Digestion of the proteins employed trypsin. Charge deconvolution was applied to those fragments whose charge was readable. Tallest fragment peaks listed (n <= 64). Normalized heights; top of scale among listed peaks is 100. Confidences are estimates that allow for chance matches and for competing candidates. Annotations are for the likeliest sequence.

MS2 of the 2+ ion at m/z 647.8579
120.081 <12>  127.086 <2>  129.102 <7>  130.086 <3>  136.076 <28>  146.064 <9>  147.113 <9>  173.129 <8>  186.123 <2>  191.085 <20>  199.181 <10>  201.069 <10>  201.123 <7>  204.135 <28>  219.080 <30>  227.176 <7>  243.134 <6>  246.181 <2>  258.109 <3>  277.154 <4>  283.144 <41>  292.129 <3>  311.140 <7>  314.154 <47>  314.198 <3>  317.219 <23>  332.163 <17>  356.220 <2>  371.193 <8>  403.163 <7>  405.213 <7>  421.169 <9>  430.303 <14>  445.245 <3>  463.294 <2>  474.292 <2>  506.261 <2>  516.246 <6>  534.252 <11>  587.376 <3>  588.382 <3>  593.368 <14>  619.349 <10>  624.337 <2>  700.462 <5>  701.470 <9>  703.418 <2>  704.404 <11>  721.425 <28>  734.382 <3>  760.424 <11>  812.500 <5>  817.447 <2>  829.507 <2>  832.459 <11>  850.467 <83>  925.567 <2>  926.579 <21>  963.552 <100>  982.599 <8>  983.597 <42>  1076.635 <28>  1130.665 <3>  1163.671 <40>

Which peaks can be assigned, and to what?
147.11: y1 +K, 204.14: y2 +G, 317.22: y3 +L, 430.30: y4 +L, 593.37: y5 +Y, 721.43: y6 +Q, 850.47: y7 +E, 963.55: y8 +L, 1076.64: y9 +I, 1163.67: y10 +S, 219.08: b2 +MS, 332.16: b3 +I, 445.25: b4 +L, 129.10: y1-H2O, 130.09: y1-NH3, 186.12: y2-H2O, 704.40: y6-NH3, 832.46: y7-H2O, 201.07: b2-H2O, 314.15: b3-H2O, 191.09: a2, 173.13: int(SI-CO), 199.18: int(IL-CO), 201.12: int(SI), 227.18: int(IL), 243.13: int(LE), 258.11: int(EQ), 277.15: int(YL), 292.13: int(QY), 356.22: int(ILE), 371.19: int(LEQ), 403.16: int(EQY-H2O), 405.21: int(QYL), 421.17: int(EQY), 534.25: int(LEQY), 136.08: immonium Y

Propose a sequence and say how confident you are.
MSILEQYLLGK
P(correct): 99%

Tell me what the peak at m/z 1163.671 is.
What appears at m/z 1163.671 is y10, namely the last 10 residues (SILEQYLLGK), charge 1+.